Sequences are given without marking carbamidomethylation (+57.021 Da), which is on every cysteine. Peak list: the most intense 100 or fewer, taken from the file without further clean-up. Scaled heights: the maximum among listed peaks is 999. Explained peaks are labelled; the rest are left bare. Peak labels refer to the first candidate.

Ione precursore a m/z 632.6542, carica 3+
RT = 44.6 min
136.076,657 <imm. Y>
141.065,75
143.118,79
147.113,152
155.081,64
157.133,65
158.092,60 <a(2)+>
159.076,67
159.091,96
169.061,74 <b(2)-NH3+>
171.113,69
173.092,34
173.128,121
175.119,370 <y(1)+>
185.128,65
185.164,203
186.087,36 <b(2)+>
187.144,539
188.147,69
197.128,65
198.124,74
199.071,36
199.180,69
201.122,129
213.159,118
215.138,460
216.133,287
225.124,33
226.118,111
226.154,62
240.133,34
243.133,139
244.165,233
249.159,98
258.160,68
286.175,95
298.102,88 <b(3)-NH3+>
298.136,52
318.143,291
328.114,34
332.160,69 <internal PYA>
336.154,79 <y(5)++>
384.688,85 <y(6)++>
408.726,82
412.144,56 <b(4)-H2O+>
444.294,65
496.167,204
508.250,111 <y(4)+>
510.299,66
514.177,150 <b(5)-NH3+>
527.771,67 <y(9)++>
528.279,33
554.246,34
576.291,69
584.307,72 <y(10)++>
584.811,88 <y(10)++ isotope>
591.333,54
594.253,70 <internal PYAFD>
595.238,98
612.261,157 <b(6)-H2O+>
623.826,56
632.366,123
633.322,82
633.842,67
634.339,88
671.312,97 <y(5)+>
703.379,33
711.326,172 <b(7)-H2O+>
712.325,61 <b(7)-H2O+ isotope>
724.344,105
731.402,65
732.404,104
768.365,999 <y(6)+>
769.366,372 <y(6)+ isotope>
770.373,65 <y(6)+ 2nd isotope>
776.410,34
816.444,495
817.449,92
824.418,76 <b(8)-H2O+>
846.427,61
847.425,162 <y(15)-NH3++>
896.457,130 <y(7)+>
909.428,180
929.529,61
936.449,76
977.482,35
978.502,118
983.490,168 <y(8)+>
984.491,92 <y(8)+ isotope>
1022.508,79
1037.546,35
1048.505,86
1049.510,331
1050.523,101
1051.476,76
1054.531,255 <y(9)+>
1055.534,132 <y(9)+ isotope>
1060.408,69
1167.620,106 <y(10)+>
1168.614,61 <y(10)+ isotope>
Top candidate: QGEDTVVIASKPYAFDR [very high]
Modifications: none
Protein's organism: Homo sapiens
Measured neutral mass: 1894.941 Da

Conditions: Sample source (organism): Homo sapiens. Conditions of this sample: clinical group: rheumatoid arthritis; material: CD14+ monocytes; treatment: tocilizumab; time: 4 months; method: LC-MS/MS Q Exactive. The technique used to fragment the peptides was HCD.